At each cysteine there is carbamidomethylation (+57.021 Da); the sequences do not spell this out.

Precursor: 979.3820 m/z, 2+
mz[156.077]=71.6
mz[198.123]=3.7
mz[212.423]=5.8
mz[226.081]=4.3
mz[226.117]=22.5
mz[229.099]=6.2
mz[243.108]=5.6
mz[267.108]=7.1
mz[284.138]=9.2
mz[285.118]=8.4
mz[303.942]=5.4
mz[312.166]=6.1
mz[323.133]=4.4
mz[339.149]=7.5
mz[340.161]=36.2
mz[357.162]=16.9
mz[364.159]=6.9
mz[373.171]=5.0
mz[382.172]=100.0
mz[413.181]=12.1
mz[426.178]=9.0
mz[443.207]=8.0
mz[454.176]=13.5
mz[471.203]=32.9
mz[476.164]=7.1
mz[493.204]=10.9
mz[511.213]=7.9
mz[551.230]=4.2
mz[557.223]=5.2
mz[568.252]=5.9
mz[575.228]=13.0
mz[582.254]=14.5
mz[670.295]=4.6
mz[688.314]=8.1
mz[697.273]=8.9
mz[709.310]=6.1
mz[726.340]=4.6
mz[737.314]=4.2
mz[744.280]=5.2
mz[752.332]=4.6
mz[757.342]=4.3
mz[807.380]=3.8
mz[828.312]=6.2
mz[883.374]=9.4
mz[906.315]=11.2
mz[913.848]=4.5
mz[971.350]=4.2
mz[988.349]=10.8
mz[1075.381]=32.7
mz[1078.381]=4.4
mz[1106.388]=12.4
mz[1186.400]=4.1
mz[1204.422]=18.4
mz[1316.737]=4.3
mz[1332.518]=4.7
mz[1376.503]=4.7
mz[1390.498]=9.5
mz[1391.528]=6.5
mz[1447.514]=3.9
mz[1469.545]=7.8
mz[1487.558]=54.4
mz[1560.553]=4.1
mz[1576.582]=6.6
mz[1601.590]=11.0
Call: MPQNPWESCMDAEPEH
How sure: confident, 99%
Elemental formula: C81H116N22O29S3 | Monoisotopic mass: 1956.7441 Da | Precursor mass error: +2.7 ppm | Share of listed intensity explained: 80% | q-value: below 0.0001 | Protein: Voltage-dependent calcium channel gamma-1 subunit (Cacng1, O70578) | Location: 208-223 | Neutral mass: 1956.749 Da
Fragment ions:
- y1, 156.077
- internal PQ-CO, 198.123
- internal PQ, 226.117
- b2, 229.099
- internal QN, 243.108
- y2-H2O, 267.108
- internal PW, 284.138
- y2, 285.118
- b3-H2O, 339.149
- internal PQN, 340.161
- b3, 357.162
- y3-H2O, 364.159
- y3, 382.172
- internal PWE, 413.181
- a4, 443.207
- b4-NH3, 454.176
- b4, 471.203
- y4-H2O, 493.204
- y4, 511.213
- b5-NH3, 551.230
- b5, 568.252
- y5, 582.254
- y6, 697.273
- b6-NH3, 737.314
- y12++, 744.280
- internal PQNPWE, 752.332
- y7, 828.312
- b7, 883.374
- y15++, 913.848
- y8, 988.349
- y9, 1075.381
- y10-H2O, 1186.400
- y10, 1204.422
- b11, 1376.503
- y11, 1390.498
- y12-H2O, 1469.545
- y12, 1487.558
- b13, 1576.582
- y13, 1601.590

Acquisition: In terms of species, the sample is from Mus musculus. Proteins were digested with trypsin. Note that the data were acquired on Q Exactive HF with HCD fragmentation.